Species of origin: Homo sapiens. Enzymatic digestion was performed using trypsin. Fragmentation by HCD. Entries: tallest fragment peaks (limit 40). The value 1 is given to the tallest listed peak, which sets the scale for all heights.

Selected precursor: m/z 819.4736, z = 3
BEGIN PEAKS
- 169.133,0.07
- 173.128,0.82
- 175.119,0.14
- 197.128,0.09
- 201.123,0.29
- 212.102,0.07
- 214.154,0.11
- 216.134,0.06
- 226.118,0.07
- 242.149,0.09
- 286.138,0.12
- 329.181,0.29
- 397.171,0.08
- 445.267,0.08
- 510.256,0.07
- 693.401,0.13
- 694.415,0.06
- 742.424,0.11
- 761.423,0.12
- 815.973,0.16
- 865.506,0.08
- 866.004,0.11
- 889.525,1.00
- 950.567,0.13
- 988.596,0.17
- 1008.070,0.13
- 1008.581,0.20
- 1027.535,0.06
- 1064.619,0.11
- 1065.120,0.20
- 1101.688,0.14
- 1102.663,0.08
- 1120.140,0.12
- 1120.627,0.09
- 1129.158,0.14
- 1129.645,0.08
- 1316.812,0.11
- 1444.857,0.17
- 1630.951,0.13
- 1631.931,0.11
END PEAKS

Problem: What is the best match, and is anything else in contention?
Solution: {"SIQLDGLVWGASKLVPVGYGIRK": "near certain"}

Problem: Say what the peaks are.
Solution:
693.401,y6
889.525,y8
445.267,y8^2+
988.596,y9
1101.688,y10
1316.812,y12
694.415,y13^2+
1444.857,y14
1630.951,y15
815.973,y15^2+
865.506,y16^2+
950.567,y18^2+
1008.070,y19^2+
1064.619,y20^2+
201.123,b2
329.181,b3
1120.140,y21-NH3^2+
173.128,a2
169.133,internal-VP-CO
197.128,internal-VP
214.154,internal-IQ-CO
216.134,internal-SK
242.149,internal-IQ
286.138,internal-LDG
866.004,y16^2+ iso1
1065.120,y20^2+ iso1

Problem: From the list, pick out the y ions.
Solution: y6, y8, y9, y10, y12, y13, y14, y15, y16, y18, y19 and y20.